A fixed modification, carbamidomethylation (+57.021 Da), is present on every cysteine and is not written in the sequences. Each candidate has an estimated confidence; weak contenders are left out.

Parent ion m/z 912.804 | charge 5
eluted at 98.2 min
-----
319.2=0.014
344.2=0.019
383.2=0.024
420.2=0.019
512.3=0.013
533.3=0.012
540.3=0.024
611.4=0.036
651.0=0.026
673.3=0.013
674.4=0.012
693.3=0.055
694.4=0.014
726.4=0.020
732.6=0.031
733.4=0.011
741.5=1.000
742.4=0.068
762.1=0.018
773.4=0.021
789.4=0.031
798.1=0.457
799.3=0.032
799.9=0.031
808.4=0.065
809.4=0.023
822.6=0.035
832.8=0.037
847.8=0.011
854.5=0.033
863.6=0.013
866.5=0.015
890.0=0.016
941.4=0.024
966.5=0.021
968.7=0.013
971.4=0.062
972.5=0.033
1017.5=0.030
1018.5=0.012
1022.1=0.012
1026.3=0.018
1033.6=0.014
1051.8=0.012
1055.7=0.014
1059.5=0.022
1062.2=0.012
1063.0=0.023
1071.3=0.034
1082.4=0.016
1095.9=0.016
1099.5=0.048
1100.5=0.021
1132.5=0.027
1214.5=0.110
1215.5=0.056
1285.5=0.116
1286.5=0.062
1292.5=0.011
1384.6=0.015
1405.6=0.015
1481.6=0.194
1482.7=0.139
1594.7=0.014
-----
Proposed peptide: HLSDLCKKCDPTEVELDNQIVTATQSNICDEDSATETCY
Estimated confidence: 90%
Other candidates: -
Share of listed intensity explained: 1%
Cleavages seen: 1 of 38
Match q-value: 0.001
From protein: Immunoglobulin J chain (JCHAIN, P01591)
Residues: 86-124
Taxon: Homo sapiens
Precursor neutral mass: 4558.984 Da
Order not shown by the fragments: H1-K7, K8-Y39
Fragment assignments: 854.5 = b(7)

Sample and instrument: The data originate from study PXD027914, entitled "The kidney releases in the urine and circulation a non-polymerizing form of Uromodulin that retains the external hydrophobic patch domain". The specimen is from Homo sapiens. Sample details: method: Orbitrap Fusion Lumos, chymotrypsin digest, CID. The digesting enzyme was chymotrypsin. The technique used to fragment the peptides was CID. Low-resolution MS/MS; allow 0.5 m/z on fragment masses.